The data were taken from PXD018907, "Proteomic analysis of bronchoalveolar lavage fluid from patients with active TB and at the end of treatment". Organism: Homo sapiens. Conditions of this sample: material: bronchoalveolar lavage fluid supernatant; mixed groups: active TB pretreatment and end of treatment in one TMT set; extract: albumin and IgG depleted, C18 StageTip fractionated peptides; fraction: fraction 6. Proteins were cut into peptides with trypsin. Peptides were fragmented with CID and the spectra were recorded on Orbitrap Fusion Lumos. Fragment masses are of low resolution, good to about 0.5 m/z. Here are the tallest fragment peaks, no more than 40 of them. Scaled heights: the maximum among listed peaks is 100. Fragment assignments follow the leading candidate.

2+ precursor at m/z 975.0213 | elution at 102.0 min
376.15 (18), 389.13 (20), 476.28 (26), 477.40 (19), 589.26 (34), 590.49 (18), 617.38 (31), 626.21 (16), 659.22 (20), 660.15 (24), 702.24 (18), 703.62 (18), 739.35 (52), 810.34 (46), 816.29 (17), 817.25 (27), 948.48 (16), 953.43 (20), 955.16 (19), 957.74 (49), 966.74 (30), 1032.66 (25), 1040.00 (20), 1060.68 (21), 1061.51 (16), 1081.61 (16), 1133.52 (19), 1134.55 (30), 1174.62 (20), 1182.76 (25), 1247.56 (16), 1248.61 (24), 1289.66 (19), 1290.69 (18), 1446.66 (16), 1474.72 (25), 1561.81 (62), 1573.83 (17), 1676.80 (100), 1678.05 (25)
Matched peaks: 389.13 (y3 +DVR), 660.15 (y6 +GVN[Deamidated]), 1133.52 (y10), 1247.56 (y11 +N), 476.28 (b2 +[TMT6plex]-FV), 589.26 (b3 +L), 702.24 (b4 +I), 816.29 (b5 +N), 1289.66 (b9), 1290.69 (b9 iso1)
Best hit: [TMT6plex]-FVLINWTGEGVN[Deamidated]DVR (low, 60%); [TMT6plex]-FVLIN[Deamidated]WTGEGVNDVR (very low, 5%)
Observed mass: 1948.028 Da